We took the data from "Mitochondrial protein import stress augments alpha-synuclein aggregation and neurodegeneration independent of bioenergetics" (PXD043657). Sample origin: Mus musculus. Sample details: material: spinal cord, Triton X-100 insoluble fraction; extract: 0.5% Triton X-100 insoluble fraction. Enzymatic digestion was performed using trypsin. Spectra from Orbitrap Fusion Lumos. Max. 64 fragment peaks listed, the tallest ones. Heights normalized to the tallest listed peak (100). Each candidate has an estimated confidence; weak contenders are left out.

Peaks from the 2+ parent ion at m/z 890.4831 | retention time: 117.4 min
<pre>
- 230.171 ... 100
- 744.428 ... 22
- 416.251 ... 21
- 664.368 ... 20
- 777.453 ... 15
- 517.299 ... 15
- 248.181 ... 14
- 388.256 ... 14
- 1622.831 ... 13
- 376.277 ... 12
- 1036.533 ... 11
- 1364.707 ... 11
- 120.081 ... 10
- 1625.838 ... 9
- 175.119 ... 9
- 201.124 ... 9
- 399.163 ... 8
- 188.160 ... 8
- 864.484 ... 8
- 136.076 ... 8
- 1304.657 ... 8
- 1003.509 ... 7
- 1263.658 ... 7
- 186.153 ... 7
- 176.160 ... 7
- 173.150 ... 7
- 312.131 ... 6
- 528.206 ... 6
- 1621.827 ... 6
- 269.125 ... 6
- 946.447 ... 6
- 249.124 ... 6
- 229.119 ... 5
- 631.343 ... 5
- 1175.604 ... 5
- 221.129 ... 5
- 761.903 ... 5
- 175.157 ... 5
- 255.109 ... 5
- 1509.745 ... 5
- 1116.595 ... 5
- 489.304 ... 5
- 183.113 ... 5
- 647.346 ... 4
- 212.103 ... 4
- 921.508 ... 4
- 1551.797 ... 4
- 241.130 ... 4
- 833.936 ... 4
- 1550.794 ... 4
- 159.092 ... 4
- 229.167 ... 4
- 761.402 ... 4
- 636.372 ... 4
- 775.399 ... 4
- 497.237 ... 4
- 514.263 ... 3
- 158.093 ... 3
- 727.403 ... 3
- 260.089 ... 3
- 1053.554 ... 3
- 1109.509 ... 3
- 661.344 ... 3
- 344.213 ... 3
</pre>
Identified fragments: immonium F = 120.081, immonium W = 159.092, cleaved tag = 230.171, SGD internal = 260.089, a1 = 388.256, b1 = 416.251, a2 = 489.304, REVE internal = 514.263, b2 = 517.299, a3 = 636.372, b9++ = 661.344, b3 = 664.368, y6-NH3 = 727.403, y6 = 744.428, b11++ = 775.399, b4 = 777.453, b5 = 864.484, b6 = 921.508, y9 = 1003.509, b7 = 1036.533, y10 = 1116.595, b8-NH3 = 1175.604, y11 = 1263.658, b9-NH3 = 1304.657, y12 = 1364.707
Call: [TMT6plex]-WTFLSGDREVEVL
Est. probability: 99%
PTMs: a TMT 6/10/11-plex tag on the N-terminus | Chemical formula: C79[13C]4H127N18[15N]O24 | Error: +6.2 ppm | Matched intensity: 57% | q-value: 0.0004 | Protein: Brevican core protein (Bcan, Q61361) | Protein's organism: Mus musculus | Neutral mass: 1778.952 Da